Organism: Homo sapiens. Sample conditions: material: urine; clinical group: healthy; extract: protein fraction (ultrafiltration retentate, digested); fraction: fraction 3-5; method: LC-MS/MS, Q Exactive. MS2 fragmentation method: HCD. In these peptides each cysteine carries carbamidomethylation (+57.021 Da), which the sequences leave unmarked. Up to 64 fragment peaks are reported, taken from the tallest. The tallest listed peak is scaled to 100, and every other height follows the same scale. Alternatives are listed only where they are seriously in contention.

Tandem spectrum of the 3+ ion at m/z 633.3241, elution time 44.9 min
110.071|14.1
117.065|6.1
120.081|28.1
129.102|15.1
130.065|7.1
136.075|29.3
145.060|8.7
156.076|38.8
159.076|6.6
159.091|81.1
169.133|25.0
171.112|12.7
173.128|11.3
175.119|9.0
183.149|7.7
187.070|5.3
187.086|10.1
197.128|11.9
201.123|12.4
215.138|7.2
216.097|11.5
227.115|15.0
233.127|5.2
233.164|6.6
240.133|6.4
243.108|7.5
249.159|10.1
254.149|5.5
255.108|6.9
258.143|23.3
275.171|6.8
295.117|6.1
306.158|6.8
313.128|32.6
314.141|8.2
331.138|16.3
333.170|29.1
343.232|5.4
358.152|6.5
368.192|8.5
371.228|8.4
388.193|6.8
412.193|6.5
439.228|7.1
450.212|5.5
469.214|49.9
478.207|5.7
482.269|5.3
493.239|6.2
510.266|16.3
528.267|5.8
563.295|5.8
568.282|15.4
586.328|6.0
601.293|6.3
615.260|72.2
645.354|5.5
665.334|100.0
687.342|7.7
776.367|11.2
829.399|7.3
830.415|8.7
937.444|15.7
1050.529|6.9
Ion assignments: 156.08: y1; 227.12: y2; 412.19: y4; 469.21: y5; 568.28: y6; 665.33: y7; 333.17: y7++; 937.44: y10; 1050.53: y11; 145.06: b2; 331.14: b3; 478.21: b4; 776.37: y8-NH3; 313.13: b3-H2O; 830.42: b8-H2O; 117.07: a2; 450.21: a4; 159.08: TG internal; 169.13: PV-CO internal; 171.11: LG internal; 197.13: PV internal; 215.14: LT internal; 216.10: SQ internal; 240.13: TGV-H2O internal; 243.11: GGQ internal; 254.15: PVG internal; 258.14: TGV internal; 371.23: LTGV internal; 439.23: PVGGQ internal; 510.27: PVGGQA internal; 110.07: immonium H; 120.08: immonium F; 159.09: immonium W
Interpretation: GSWFLTGVLGSQPVGGQAH
Estimated confidence: 0.99
Modifications: none
Calculated monoisotopic mass: 1896.9482 Da
Precursor mass error: +1.2 ppm
From protein: Vitamin K-dependent protein Z (PROZ, P22891)
Position in protein: 363-381
Neutral mass: 1896.950 Da
Order taken from the database: G1-S2, L5-V8, G10-Q12, G16-Q17